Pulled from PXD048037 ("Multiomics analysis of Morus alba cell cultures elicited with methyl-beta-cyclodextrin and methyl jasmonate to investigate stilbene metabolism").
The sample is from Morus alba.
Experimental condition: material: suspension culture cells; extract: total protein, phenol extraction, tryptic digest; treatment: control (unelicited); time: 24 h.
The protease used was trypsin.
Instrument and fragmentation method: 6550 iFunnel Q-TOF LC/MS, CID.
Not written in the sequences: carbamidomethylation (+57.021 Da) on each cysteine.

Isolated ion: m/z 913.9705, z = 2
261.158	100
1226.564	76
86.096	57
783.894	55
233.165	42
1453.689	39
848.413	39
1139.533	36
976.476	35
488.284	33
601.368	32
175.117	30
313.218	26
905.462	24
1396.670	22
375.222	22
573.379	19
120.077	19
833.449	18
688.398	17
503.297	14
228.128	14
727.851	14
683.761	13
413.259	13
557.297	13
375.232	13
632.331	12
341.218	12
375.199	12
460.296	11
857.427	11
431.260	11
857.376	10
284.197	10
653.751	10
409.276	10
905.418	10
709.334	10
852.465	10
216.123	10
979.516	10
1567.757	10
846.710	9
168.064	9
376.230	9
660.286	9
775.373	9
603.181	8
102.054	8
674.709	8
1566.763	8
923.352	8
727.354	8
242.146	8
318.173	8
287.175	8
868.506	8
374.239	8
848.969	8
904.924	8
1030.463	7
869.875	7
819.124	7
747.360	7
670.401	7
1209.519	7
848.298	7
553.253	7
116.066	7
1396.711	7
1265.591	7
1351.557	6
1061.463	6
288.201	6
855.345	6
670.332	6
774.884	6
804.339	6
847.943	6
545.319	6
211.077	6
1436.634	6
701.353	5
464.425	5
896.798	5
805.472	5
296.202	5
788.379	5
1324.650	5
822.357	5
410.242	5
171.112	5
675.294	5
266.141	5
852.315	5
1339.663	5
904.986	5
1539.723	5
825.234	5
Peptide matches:
* LFIGGISYQTDEQSLR	99%
Modified residues: none; Molecular formula: C81H127N21O27; Theoretical neutral mass: 1825.9210 Da; Backbone bonds with an ion: 15 of 15; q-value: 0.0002; Measured neutral mass: 1825.926 Da
Ions assigned: imm L/I = 86.096; imm E = 102.054; int IG = 171.112; y1 = 175.117; a2 = 233.165; b2 = 261.158; y2 = 288.201; int IGGI = 341.218; b3 = 374.239; int FIGG = 375.199; y3 = 375.232; b4-18 = 413.259; b4 = 431.260; b5 = 488.284; y4 = 503.297; b6 = 601.368; y5 = 632.331; y11^2+ = 670.332; b7-18 = 670.401; b7 = 688.398; y13^2+ = 727.354; y13^2+ M+1 = 727.851; y6 = 747.360; y14-18^2+ = 774.884; y14-17^2+ = 775.373; y14^2+ = 783.894; b8-18 = 833.449; y7 = 848.413; y15^2+ = 857.427; parent-17^2+ = 905.462; y8 = 976.476; b9 = 979.516; y9 = 1139.533; y10-17 = 1209.519; y10 = 1226.564; b12 = 1324.650; y11 = 1339.663; y12 = 1396.670; y13 = 1453.689; b14 = 1539.723; y14 = 1566.763; y14 M+1 = 1567.757